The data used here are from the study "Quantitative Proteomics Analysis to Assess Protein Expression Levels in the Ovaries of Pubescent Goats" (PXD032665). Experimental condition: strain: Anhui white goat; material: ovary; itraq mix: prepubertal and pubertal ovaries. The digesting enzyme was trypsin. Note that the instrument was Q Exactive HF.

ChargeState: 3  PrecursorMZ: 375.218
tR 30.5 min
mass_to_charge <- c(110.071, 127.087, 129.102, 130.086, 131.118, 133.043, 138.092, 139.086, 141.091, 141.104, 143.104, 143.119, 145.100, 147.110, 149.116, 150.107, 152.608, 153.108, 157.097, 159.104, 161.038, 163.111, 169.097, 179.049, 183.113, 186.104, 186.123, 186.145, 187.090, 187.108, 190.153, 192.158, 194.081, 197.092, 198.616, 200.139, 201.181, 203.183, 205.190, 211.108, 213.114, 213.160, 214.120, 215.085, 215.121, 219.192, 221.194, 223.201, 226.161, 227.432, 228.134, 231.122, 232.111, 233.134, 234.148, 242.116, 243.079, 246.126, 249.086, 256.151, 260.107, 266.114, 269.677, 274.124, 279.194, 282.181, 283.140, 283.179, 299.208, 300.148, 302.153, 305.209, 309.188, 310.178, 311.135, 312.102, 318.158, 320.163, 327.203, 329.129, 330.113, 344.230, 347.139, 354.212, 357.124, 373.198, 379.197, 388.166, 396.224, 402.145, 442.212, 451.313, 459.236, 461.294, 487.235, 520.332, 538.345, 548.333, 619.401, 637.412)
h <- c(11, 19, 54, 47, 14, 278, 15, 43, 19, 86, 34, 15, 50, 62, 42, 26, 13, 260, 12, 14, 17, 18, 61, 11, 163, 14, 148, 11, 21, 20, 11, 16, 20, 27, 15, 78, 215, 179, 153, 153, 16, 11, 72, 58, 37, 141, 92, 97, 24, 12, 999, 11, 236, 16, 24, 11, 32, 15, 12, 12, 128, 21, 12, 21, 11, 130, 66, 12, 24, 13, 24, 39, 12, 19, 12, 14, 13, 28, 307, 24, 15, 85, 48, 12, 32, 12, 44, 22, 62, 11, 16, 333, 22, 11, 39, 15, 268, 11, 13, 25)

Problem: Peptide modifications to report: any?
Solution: Yes, it is modified: carbamidomethylation on C4 and an iTRAQ 8-plex tag on K7.

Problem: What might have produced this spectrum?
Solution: LNVC(+57.02)VSK(+304.21)
Certainty: 85%

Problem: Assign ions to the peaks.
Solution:
133.043 → Imm-C(cam)
200.139 → a2+
211.108 → b2-NH3+
226.161 → y1++
228.134 → b2+
269.677 → y2++
299.208 → a3+
305.209 → cleaved tag
309.188 → b3-H2O+
310.178 → b3-NH3+
327.203 → b3+
347.139 → internal C(+57.02)VS
451.313 → y1+
459.236 → a4+
487.235 → b4+
520.332 → y2-H2O+
538.345 → y2+
619.401 → y3-H2O+
637.412 → y3+

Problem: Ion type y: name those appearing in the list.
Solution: y1, y2 and y3.

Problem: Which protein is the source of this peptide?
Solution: Heteroous nuclear ribonucleoprotein L (HNRNPL, A0A452FHY4), residues 476 to 482 (shared; other genes: 9).

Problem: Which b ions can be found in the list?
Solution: b2, b3 and b4.

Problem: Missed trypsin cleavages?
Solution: None were missed.